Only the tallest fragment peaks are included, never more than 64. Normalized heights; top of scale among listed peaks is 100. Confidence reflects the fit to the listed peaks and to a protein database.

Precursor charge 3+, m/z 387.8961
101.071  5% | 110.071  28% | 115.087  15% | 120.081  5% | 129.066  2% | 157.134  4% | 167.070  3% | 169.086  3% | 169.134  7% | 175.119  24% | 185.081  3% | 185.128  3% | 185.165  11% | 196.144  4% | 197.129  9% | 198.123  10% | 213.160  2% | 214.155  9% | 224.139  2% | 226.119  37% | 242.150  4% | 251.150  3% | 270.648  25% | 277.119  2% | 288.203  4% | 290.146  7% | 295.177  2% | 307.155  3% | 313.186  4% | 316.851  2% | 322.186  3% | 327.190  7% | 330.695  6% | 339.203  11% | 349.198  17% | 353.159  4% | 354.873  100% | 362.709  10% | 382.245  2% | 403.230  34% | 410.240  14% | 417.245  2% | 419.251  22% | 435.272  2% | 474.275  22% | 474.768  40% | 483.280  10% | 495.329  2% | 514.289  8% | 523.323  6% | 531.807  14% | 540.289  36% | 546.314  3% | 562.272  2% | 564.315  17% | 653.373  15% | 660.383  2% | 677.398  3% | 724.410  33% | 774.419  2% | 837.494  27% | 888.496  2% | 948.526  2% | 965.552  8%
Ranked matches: {"VPQLAIHLDR": 0.99}
Modifications: none
Molecular formula: C52H88N16O14
Monoisotopic mass: 1160.6666 Da
Cleavages seen: 9 of 9
Measured neutral mass: 1160.666 Da
Order not shown by the fragments: none
Matched peaks: 101.071: imm Q | 110.071: imm H | 157.134: internal LA-CO | 169.134: a2 | 175.119: y1 | 185.128: internal LA | 197.129: b2 | 198.123: internal PQ-CO | 214.155: internal QL-CO | 226.119: internal PQ | 242.150: internal QL | 251.150: internal IH | 270.648: y4^2 | 290.146: y2 | 313.186: internal QLA | 322.186: internal AIH | 327.190: y5^2 | 339.203: internal PQL | 354.873: y9^3 | 362.709: y6^2 | 403.230: y3 | 410.240: internal PQLA | 419.251: y7^2 | 435.272: internal LAIH | 474.275: y8-H2O^2 | 474.768: y8-NH3^2 | 483.280: y8^2 | 523.323: internal PQLAI | 531.807: y9^2 | 540.289: y4 | 653.373: y5 | 660.383: internal PQLAIH | 724.410: y6 | 837.494: y7 | 948.526: y8-NH3 | 965.552: y8

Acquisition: Digestion of the proteins employed trypsin. Instrument and fragmentation method: Orbitrap Exploris 480, HCD.